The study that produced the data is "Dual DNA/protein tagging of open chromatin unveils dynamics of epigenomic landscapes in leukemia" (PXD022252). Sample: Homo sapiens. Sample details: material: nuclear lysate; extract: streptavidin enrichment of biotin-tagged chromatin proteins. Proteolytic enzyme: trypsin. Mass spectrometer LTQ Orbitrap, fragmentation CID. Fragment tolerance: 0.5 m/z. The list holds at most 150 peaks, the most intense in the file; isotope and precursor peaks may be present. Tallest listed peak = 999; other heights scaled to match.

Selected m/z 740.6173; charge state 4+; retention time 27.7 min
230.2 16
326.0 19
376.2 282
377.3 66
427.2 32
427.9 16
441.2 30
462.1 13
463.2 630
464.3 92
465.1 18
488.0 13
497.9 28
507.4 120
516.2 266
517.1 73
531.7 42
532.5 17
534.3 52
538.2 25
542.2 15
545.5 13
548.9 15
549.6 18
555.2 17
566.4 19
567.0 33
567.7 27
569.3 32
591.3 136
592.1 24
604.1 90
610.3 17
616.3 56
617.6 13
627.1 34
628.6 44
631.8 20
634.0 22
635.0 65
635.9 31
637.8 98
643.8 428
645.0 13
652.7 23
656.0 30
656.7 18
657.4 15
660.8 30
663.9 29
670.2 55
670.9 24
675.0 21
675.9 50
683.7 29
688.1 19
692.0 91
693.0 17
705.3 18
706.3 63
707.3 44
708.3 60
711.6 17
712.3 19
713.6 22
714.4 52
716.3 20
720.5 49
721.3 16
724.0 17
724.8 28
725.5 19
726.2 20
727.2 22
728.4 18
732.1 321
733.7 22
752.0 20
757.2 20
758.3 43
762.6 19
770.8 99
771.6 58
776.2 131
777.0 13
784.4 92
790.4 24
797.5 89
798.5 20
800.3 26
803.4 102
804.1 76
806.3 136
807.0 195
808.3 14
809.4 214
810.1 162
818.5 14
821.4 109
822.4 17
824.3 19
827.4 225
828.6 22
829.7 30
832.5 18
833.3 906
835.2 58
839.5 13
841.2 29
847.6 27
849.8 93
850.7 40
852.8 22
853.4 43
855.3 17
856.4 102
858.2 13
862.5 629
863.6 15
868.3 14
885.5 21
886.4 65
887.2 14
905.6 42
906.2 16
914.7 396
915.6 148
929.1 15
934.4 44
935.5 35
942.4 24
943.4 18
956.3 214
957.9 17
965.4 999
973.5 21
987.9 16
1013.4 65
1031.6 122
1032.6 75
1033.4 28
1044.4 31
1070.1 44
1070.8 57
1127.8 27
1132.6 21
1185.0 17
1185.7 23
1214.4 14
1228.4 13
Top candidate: [TMT6plex]-AVTDTHENGDLGTASETPLDDGASK[TMT6plex]
Confidence: 0.99
Modified residues: a TMT 6/10/11-plex tag on the N-terminus and a TMT 6/10/11-plex tag on K25 | Calculated mass: 2958.4460 Da | Error: -2.0 ppm | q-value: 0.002 | Protein's organism: Homo sapiens | Neutral mass: 2958.440 Da | Order not fixed by the main ion series: A1-D4, T5-L11, G12-T13
Fragment ions:
376.2	y1 +K[TMT6plex]
463.2	y2 +S
534.3	y3 +A
591.3	y4 +G
706.3	y5 +D
821.4	y6 +D
934.4	y7 +L
1031.6	y8 +P
1132.6	y9 +T
616.3	b4
692.0	b11++
770.8	b13++ +GT
806.3	b14++ +A
849.8	b15++ +S
914.7	b16++ +E
803.4	y6-H2O
797.5	b14-H2O++
516.2	y3-H2O or y8++
956.3	b17-H2O++ or b17-NH3++
965.4	b17++ or b7-H2O
377.3	y1 isotope
464.3	y2 isotope
592.1	y4 isotope
822.4	y6 isotope
1032.6	y8 isotope